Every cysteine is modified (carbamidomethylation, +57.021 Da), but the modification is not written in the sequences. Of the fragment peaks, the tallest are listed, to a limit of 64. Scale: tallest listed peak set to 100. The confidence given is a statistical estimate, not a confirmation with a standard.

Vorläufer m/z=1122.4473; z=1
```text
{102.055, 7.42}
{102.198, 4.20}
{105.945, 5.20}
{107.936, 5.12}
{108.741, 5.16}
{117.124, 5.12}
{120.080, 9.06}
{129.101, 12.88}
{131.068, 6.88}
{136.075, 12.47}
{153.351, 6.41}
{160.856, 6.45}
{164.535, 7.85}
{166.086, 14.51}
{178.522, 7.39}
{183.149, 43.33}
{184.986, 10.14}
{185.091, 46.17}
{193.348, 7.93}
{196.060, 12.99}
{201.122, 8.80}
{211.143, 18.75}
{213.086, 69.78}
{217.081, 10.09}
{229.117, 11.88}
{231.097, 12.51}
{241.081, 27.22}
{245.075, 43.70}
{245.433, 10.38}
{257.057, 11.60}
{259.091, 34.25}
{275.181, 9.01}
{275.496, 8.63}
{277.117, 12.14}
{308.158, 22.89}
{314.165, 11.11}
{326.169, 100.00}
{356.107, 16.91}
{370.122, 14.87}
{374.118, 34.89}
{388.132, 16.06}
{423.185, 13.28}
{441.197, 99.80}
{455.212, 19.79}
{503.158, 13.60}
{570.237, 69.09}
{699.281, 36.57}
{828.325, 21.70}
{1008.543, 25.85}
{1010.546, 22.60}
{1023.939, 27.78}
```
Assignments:
b(3)	326.169
b(4)	441.197
b(2)	213.086
b(5)	570.237
a(2)	185.091
internal DE	245.075
internal PI-CO	183.149
b(6)	699.281
internal DEE	374.118
internal EE	259.091
internal EE-H2O	241.081
b(7)	828.325
internal PIDE	455.212
internal PI	211.143
internal DEE-H2O	356.107
internal EEE	388.132
internal EEE-H2O	370.122
y(1)	166.086
internal DEEE	503.158
b(4)-H2O	423.185
internal EE-CO	231.097
y(2)-H2O	277.117
internal ID	229.117
internal DE-CO	217.081
immonium F	120.080
internal ID-CO	201.122
immonium E	102.055
ID: DPIDEEEEF
Certainty: confident
PTMs: none | Formula: C48H67N9O22 | Theoretical neutral mass: 1121.4401 Da | Precursor mass error: -0.0 ppm | Share of listed intensity explained: 76% | Cleavages seen: 7 of 8 | From protein: PH-interacting protein (PHIP, Q8WWQ0)

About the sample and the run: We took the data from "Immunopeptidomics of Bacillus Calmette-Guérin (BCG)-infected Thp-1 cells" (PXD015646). Conditions of this sample: organism: Homo sapiens infected with Mycobacterium bovis BCG; strain: THP-1; material: macrophage-like cells (PMA-differentiated); treatment: infection with BCG-GFP; extract: HLA class I-bound peptides (W6/32 immunoprecipitation); fraction: pooled odd HPLC fractions. Was there a digestion step? No, the peptides were measured without protease treatment. Data were collected on Orbitrap Fusion Lumos.